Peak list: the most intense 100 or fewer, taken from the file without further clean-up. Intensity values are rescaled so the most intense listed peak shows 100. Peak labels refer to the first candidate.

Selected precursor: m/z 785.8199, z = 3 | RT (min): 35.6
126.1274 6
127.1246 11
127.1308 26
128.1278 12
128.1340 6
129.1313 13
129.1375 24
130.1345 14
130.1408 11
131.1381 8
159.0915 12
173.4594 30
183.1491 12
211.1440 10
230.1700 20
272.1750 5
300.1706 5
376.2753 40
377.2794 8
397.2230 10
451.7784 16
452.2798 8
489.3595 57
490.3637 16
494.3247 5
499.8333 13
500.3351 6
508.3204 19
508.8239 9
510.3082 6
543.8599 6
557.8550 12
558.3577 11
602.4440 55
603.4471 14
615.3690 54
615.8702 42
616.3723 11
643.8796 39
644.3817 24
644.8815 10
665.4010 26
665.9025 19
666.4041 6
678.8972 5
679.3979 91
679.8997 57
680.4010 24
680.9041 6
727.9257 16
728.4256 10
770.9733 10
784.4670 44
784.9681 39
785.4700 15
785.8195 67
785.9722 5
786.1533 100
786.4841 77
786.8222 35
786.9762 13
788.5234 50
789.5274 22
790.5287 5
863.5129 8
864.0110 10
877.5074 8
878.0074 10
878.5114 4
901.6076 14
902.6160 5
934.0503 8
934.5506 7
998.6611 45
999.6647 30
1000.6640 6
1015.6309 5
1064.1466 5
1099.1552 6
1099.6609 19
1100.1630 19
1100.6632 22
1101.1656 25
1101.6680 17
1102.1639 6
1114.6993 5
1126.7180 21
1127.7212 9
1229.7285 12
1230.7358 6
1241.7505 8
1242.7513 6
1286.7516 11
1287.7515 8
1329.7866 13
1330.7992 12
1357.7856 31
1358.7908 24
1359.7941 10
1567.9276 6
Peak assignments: 376.2753 (y1), 489.3595 (y2), 602.4440 (y3), 788.5234 (y4), 901.6076 (y5), 998.6611 (y6), 499.8333 (y6++), 1126.7180 (y8), 1241.7505 (y9), 451.7784 (b3++), 1015.6309 (b4), 508.3204 (b4++), 1114.6993 (b5), 557.8550 (b5++), 1229.7285 (b6), 615.3690 (b6++), 1286.7516 (b7), 643.8796 (b7++), 1357.7856 (b8), 679.3979 (b8++), 727.9257 (b9++), 1567.9276 (b10), 877.5074 (b11++), 934.0503 (b12++), 1329.7866 (a8), 785.8195 (prec+++), 183.1491 (int PL-CO), 211.1440 (int PL), 272.1750 (int LW-CO), 300.1706 (int LW), 397.2230 (int PLW), 510.3082 (int PLWL), 159.0915 (Imm-W), 230.1700 (whole tag), 126.1274 (reporter), 127.1246 (reporter), 127.1308 (reporter), 128.1278 (reporter), 128.1340 (reporter), 129.1313 (reporter), 129.1375 (reporter), 130.1345 (reporter), 130.1408 (reporter), 131.1381 (reporter), 377.2794 (y1 isotope), 452.2798 (b3++ isotope), 490.3637 (y2 isotope), 500.3351 (y6++ isotope), 508.8239 (b4++ isotope), 558.3577 (b5++ isotope), 603.4471 (y3 isotope), 615.8702 (b6++ isotope), 616.3723 (b6++ 2nd isotope), 644.3817 (b7++ isotope), 644.8815 (b7++ 2nd isotope), 679.8997 (b8++ isotope), 680.4010 (b8++ 2nd isotope), 680.9041 (b8++ 3rd isotope), 728.4256 (b9++ isotope), 786.1533 (prec+++ isotope), 786.4841 (prec+++ 2nd isotope), 786.8222 (prec+++ 3rd isotope), 789.5274 (y4 isotope), 790.5287 (y4 2nd isotope), 878.0074 (b11++ isotope), 878.5114 (b11++ 2nd isotope), 902.6160 (y5 isotope), 934.5506 (b12++ isotope), 999.6647 (y6 isotope), 1000.6640 (y6 2nd isotope), 1127.7212 (y8 isotope), 1230.7358 (b6 isotope), 1242.7513 (y9 isotope), 1287.7515 (b7 isotope), 1330.7992 (a8 isotope), 1358.7908 (b8 isotope), 1359.7941 (b8 2nd isotope)
Proposed sequence: [TMT6plex]-WK[TMT6plex]ELVDGAPLWLLK[TMT6plex] [99%]
Molecular formula: C106[13C]12H186N21[15N]3O25
Precursor error: +1.9 ppm
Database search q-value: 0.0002
Neutral mass: 2354.438 Da
Order taken from the database: W1-E3

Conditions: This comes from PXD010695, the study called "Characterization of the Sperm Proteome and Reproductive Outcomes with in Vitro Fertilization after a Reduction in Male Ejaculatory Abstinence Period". Sample origin: Homo sapiens. Experimental condition: material: sperm from semen; clinical group: normal. The protein sample was treated with trypsin for digestion. Which instrument and fragmentation? Orbitrap Fusion and HCD.